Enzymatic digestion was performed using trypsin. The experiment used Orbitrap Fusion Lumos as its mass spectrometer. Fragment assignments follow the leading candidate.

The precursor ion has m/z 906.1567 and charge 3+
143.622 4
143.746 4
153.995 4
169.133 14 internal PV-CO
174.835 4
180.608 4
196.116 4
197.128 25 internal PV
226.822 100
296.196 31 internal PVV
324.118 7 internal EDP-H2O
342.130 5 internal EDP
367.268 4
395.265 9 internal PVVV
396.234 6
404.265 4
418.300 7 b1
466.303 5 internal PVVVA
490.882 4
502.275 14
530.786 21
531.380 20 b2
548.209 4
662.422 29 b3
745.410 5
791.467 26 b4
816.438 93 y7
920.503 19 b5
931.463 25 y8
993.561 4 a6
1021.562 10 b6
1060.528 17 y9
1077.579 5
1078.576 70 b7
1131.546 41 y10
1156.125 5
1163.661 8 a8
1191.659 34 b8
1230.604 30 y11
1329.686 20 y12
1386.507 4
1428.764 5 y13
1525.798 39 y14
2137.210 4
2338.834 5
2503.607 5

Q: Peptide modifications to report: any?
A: Yes. Mods: a TMTpro tag on the N-terminus and carbamidomethylation on C19.

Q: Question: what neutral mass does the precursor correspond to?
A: That works out to 2715.448 Da: (m/z − 1.00728) × 3.

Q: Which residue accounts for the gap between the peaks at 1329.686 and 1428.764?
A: For a gap of 99.078, the match is valine (V), with residue mass 99.068.

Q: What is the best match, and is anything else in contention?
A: [+304.2071]-LLMEETGIPVVVAEDPLTC[+57.0215]VAR [confident]

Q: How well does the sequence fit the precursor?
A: Theoretical m/z = 906.1577, thus error = -1.1 ppm.

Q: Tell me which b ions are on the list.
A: b1, b2, b3, b4, b5, b6, b7 and b8.

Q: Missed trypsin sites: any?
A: No missed sites.

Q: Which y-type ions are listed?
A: y7, y8, y9, y10, y11, y12, y13 and y14.